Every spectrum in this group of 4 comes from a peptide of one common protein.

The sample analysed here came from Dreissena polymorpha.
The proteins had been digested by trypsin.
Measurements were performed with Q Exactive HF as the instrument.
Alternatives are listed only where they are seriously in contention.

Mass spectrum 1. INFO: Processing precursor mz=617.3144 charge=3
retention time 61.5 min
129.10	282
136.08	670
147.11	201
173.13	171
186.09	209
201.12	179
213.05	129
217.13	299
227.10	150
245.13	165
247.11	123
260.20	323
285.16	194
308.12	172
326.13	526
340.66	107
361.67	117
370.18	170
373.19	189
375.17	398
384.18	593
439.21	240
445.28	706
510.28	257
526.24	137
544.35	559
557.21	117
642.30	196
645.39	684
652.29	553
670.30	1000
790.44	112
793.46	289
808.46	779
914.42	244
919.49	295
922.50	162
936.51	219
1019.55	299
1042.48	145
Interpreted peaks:
ion	m/z
y_1	147.11
y_2	260.20
y_4	445.28
y_5	544.35
y_6	645.39
y_7	808.46
y_8	936.51
b_3	326.13
b_4	439.21
b_5	526.24
b_7	670.30
b_8²⁺	384.18
b_9	914.42
b_10	1042.48
y_1-H2O	129.10
y_7-H2O	790.44
y_8-NH3	919.49
b_3-H2O	308.12
b_7-H2O	652.29
b_8-H2O²⁺	375.17
a_7	642.30
IS-CO internal	173.13
GQ internal	186.09
IS internal	201.12
PF-CO internal	217.13
PF internal	245.13
VGQ internal	285.16
PFQ internal	373.19
imm Y	136.08
Proposed peptide: GMHISGSPFQYTVGQLK
Estimated probability: 99%
Next best: none

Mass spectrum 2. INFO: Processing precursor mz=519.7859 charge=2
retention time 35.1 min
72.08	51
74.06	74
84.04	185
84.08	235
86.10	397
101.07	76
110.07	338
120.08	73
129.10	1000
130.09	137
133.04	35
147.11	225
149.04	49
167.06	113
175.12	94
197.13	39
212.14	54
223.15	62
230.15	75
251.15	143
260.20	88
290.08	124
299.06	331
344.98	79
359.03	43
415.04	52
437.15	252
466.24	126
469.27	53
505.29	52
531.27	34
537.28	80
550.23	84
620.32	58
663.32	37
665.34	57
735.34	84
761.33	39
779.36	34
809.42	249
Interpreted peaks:
ion	m/z
y_1	147.11
y_2	260.20
y_6	809.42
b_2	230.15
y_1-H2O	129.10
y_1-NH3	130.09
b_2-H2O	212.14
a_1	74.06
C(+57.02)EF internal	437.15
C(+57.02)EFL internal	550.23
imm E-H2O	84.04
imm K-NH3	84.08
imm L/I	86.10
imm F	120.08
imm C(cam)	133.04
Proposed peptide: TKC(+57.02)EFLLK
Estimated probability: 99%
Next best: none

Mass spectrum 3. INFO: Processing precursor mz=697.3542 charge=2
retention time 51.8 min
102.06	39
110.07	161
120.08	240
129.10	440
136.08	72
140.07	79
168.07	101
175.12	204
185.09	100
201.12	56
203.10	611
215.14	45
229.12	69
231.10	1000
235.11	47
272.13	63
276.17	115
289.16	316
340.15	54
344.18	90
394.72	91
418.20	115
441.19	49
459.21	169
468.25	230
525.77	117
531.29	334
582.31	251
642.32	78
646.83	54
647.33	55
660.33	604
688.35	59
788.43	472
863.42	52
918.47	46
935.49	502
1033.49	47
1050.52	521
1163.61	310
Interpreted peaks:
ion	m/z
y_1	175.12
y_2	289.16
y_3	418.20
y_4	531.29
y_5	660.33
y_6	788.43
y_6²⁺	394.72
y_7	935.49
y_7²⁺	468.25
y_8	1050.52
y_8²⁺	525.77
y_9	1163.61
y_9²⁺	582.31
y_10²⁺	646.83
b_2	231.10
b_3	344.18
b_4	459.21
b_7	863.42
y_2-NH3	272.13
y_5-H2O	642.32
y_7-NH3	918.47
y_8-NH3	1033.49
b_4-H2O	441.19
a_2	203.10
precursor-H2O²⁺	688.35
LD-CO internal	201.12
LD internal	229.12
FK internal	276.17
imm E	102.06
imm F	120.08
y_10²⁺ 13C	647.33
Proposed peptide: TELDFKELENR
Estimated probability: 99%
Next best: none

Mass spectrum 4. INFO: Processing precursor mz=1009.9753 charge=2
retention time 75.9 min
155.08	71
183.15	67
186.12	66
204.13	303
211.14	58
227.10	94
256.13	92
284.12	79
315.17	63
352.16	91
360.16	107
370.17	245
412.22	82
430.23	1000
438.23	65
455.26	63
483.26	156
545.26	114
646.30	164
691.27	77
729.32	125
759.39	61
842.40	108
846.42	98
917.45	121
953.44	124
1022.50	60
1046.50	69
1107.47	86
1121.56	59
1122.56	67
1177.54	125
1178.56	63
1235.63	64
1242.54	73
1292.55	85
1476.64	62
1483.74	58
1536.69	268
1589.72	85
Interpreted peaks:
ion	m/z
y_2	204.13
y_4	430.23
y_5	545.26
y_6	646.30
y_7	759.39
y_8	846.42
y_9	917.45
y_10	1046.50
y_11	1177.54
y_12	1292.55
y_14	1536.69
y_18²⁺	953.44
b_2	211.14
b_5	483.26
b_8	842.40
b_15	1589.72
y_2-H2O	186.12
y_3-H2O	315.17
y_4-H2O	412.22
b_12-H2O	1242.54
a_2	183.15
a_5	455.26
PG internal	155.08
PE internal	227.10
PGT internal	256.13
PEG internal	284.12
PFD internal	360.16
PGTN internal	370.17
PFDMEA internal	691.27
Proposed peptide: IPGTNPFDMEASITDPEGK
Estimated probability: 99%
Next best: none

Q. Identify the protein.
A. Filamin-A (DPMN_032751, A0A9D4RKE0).

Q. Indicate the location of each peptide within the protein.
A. TELDFKELENR (297-307), TKCEFLLK (367-374), IPGTNPFDMEASITDPEGK (375-393), GMHISGSPFQYTVGQLK (427-443).

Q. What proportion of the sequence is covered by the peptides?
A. The sequence coverage is 55 of 916 residues, equal to 6%.